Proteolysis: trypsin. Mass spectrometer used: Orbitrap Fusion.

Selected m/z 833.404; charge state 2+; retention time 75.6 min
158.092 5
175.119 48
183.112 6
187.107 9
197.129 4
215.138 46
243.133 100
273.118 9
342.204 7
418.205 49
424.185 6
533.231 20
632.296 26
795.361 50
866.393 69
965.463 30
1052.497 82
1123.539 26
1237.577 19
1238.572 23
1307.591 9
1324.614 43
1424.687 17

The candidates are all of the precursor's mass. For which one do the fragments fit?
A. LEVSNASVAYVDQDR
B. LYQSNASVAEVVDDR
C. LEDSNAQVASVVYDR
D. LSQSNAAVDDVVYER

The peptide is LEVSNASVAYVDQDR (A). Counting the matched b and y ions gives 13 for A, 1 for B, 2 for C and 1 for D.

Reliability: secure
Assignments:
- 175.119: y1
- 418.205: y3
- 533.231: y4
- 632.296: y5
- 795.361: y6
- 866.393: y7
- 965.463: y8
- 1052.497: y9
- 1123.539: y10
- 1237.577: y11
- 1324.614: y12
- 243.133: b2
- 342.204: b3
- 158.092: y1-NH3
- 273.118: y2-NH3
- 1307.591: y12-NH3
- 215.138: a2
- 187.107: int. VS
- 1238.572: y11 13C